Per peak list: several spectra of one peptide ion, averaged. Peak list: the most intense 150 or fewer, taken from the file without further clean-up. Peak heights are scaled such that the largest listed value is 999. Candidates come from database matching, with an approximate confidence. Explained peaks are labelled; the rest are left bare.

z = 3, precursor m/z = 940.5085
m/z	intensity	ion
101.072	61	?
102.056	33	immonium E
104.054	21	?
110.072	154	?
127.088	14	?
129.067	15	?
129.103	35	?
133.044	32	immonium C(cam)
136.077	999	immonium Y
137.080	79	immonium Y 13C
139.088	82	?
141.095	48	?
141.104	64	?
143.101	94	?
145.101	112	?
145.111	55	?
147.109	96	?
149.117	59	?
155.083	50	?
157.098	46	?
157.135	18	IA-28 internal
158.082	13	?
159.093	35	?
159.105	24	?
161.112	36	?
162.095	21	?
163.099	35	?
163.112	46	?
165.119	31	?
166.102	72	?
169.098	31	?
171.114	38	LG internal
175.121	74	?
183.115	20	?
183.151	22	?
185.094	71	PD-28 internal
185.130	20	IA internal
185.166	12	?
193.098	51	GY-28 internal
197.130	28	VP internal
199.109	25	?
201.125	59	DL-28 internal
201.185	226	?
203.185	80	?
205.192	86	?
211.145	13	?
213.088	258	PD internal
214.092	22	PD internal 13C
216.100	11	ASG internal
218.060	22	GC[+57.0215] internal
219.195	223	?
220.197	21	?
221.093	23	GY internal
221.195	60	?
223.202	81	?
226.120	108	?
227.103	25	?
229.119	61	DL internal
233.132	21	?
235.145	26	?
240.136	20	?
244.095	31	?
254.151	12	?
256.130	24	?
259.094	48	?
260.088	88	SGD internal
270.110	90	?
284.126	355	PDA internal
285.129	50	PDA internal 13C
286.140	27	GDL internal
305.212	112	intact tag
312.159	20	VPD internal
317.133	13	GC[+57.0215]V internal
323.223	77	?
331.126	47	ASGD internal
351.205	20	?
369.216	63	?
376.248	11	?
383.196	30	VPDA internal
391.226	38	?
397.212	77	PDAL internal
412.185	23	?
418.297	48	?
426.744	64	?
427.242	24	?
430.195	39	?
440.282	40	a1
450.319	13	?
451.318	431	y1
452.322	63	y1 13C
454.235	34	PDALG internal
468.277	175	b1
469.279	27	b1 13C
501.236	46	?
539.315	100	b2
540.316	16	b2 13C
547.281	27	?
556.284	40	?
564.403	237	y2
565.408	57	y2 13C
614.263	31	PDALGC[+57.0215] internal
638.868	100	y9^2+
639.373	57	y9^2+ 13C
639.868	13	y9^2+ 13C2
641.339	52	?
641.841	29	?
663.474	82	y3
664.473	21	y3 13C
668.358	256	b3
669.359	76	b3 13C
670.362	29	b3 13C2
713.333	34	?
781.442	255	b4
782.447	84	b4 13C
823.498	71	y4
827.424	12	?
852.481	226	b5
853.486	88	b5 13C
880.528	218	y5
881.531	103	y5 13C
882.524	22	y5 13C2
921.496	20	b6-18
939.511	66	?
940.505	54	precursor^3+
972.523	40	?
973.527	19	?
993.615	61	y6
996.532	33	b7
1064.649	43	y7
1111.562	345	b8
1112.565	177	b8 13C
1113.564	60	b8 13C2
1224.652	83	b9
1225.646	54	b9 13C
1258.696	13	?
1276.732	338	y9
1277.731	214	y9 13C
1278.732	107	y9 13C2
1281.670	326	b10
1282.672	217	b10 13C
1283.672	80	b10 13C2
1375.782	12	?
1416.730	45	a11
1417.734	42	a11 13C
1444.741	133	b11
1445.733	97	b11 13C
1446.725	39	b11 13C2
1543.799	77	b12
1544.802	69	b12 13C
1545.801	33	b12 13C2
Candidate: [+304.2054]-YAEIASGDLGYVPDALGC[+57.0215]VLK[+304.2054]
Assignment confidence: secure, 99%
Modifications: an iTRAQ 8-plex tag on the N-terminus, carbamidomethylation on C18 and an iTRAQ 8-plex tag on K21 | Theoretical neutral mass: 2818.5036 Da | Protein: UPF0253 protein YaeP (yaeP, P0A8K5)

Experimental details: organism=Escherichia coli. Fragmentation technique: HCD.